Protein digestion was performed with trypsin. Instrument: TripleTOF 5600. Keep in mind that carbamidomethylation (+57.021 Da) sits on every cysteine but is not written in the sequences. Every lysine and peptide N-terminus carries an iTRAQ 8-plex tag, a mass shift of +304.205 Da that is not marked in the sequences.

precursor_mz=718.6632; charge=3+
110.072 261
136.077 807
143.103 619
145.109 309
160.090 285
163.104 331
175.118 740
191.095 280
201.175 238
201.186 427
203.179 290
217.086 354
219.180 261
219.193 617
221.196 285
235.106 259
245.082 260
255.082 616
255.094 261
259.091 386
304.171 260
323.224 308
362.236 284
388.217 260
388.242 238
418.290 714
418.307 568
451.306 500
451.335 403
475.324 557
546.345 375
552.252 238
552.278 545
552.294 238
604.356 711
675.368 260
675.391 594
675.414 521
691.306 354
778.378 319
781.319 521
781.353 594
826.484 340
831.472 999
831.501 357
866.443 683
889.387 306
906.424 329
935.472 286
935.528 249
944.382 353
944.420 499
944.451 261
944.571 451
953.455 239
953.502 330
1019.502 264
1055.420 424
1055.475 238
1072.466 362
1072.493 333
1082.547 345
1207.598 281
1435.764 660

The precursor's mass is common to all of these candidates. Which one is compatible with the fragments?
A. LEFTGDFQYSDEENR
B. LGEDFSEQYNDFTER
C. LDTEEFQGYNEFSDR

Option: B; peptide: LGEDFSEQYNDFTER. Match counts for b and y ions: 2 for A, 11 for B and 2 for C.

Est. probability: 0.99
Identified fragments: imm. Y (136.077), y1 (175.118), b1 (418.290), b2 (475.324), y4 (552.278), b3 (604.356), y6 (781.353), b5 (866.443), b6-18 (935.472), y7 (944.420), b6 (953.502), y8 (1072.466), b7 (1082.547)